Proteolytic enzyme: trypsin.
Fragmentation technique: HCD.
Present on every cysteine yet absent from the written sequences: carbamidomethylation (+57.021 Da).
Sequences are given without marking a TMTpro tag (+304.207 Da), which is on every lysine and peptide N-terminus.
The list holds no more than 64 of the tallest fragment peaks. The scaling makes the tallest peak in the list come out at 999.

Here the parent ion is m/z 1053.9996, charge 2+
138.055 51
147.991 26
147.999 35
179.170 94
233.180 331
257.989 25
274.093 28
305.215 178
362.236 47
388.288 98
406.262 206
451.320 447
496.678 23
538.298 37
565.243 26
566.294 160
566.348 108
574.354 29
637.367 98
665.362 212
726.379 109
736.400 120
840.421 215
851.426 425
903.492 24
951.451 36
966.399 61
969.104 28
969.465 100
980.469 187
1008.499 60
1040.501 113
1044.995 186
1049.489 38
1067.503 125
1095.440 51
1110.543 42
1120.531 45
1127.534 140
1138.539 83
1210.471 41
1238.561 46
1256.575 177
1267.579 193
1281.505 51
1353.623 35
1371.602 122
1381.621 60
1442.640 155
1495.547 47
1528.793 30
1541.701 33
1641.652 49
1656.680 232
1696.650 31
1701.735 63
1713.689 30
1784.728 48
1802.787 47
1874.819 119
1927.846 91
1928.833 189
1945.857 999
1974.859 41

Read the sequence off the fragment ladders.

Precursor: m/z 1053.9996; charge: 2+; neutral mass: 2105.985 Da.

Start at 19.018 (water plus a proton) and follow the y series from the C-terminus:
y1 451.320: +432.302 = K(+304.21)
y2 566.348: +115.028 = D
y3 726.379: +160.031 = C(+57.02)
y4 840.421: +114.042 = N
y5 969.465: +129.044 = E
y6 1040.501: +71.036 = A
y7 1127.534: +87.033 = S
y8 1256.575: +129.041 = E
y9 1371.602: +115.027 = D
y10 1442.640: +71.038 = A
y11 1541.701: +99.061 = V
y12 1701.735: +160.034 = C(+57.02)
Last y -> MH+ (whole peptide): 405.26 = T with the terminal +304.21

b series, N-terminal residue first, counted from a proton (1.007):
b1 406.262: +405.255 = T with the terminal +304.21
b2 566.294: +160.032 = C(+57.02)
b3 665.362: +99.068 = V
b4 736.400: +71.038 = A
b5 851.426: +115.026 = D
b6 980.469: +129.043 = E
b7 1067.503: +87.034 = S
b8 1138.539: +71.036 = A
b9 1267.579: +129.040 = E
b10 1381.621: +114.042 = N
b12 1656.680: +275.059 = a gap (could be C(+57.02) + D, in either order)
Remaining mass between the last b ion and MH+ - H2O: 432.30 = K(+304.21)

Peptide match TCVADESAENCDK; calc. mass 2105.985 Da.

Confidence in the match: 99%
Labelled peaks:
305.215	tag ion
406.262	b1
451.320	y1
538.298	a2
566.294	b2
566.348	y2
637.367	a3
665.362	b3
726.379	y3
736.400	b4
840.421	y4
851.426	b5
951.451	y5-H2O
969.465	y5
980.469	b6
1040.501	y6
1044.995	p-H2O 2+
1049.489	b7-H2O
1067.503	b7
1110.543	a8
1120.531	b8-H2O
1127.534	y7
1138.539	b8
1238.561	y8-H2O
1256.575	y8
1267.579	b9
1353.623	a10
1371.602	y9
1381.621	b10
1442.640	y10
1541.701	y11
1656.680	b12
1701.735	y12